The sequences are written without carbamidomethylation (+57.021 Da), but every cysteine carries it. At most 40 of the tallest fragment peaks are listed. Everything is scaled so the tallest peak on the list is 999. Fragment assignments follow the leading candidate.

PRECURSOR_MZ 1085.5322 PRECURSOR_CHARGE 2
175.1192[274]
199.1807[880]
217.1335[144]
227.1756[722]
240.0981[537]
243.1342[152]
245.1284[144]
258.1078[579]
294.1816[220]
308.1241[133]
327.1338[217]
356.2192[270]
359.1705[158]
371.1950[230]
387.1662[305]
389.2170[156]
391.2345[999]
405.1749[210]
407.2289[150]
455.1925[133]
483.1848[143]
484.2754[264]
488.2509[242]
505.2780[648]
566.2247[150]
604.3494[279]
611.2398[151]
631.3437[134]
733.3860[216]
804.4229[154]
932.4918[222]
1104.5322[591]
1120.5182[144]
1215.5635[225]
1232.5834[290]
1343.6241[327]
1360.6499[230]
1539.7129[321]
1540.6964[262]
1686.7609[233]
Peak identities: no ion series assigned
ID: no peptide assigned
Observed mass: 2169.050 Da

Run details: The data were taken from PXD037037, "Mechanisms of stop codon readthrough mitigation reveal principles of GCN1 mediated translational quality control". Organisms in this study: Caenorhabditis elegans and Homo sapiens. The digesting enzyme was trypsin. How were the spectra acquired? On Q Exactive HF, using HCD.